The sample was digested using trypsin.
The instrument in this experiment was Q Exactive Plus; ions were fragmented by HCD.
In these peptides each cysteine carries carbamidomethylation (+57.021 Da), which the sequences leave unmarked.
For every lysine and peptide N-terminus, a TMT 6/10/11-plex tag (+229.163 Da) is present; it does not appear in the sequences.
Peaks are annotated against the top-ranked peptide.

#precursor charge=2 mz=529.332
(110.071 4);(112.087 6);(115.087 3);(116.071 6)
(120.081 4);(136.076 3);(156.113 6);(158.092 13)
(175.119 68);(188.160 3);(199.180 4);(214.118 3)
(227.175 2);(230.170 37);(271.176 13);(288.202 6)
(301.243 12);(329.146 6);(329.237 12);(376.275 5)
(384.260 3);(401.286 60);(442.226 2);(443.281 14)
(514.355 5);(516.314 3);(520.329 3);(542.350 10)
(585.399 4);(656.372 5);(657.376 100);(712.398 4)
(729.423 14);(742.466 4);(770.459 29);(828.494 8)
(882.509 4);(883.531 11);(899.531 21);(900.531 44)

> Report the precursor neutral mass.
Applying (m/z − 1.00728) × 2 yields 1056.649 Da.

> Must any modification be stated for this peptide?
The answer is no.

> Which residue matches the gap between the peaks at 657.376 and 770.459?
The observed gap, 113.083, agrees with the residue mass of leucine or isoleucine (L/I), 113.084.

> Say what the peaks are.
175.119 y1 +R
288.202 y2 +L
401.286 y3 +I
516.314 y4 +D
729.423 y6 +NV
329.237 b1 +V
443.281 b2 +N
542.350 b3 +V
657.376 b4 +D
770.459 b5 +I
158.092 y1-NH3
271.176 y2-NH3
384.260 y3-NH3
712.398 y6-NH3
301.243 a1
514.355 a3
742.466 a5
520.329 precursor-H2O^2
199.180 int IL-CO
214.118 int NV
227.175 int IL
329.146 int NVD
442.226 int NVDI
112.087 imm(R-NH3)
230.170 intact tag

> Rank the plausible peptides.
VNVDILR
ID confidence: 99%

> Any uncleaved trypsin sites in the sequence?
Count: 0.

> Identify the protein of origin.
Desmocollin 1 (DSC1, A0A8V0XCI3), residues 357 to 363.

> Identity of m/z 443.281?
The peak at m/z 443.281 comes from b2, that is, the first 2 residues (VN), charge 1+.

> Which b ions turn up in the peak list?
b1, b2, b3, b4 and b5.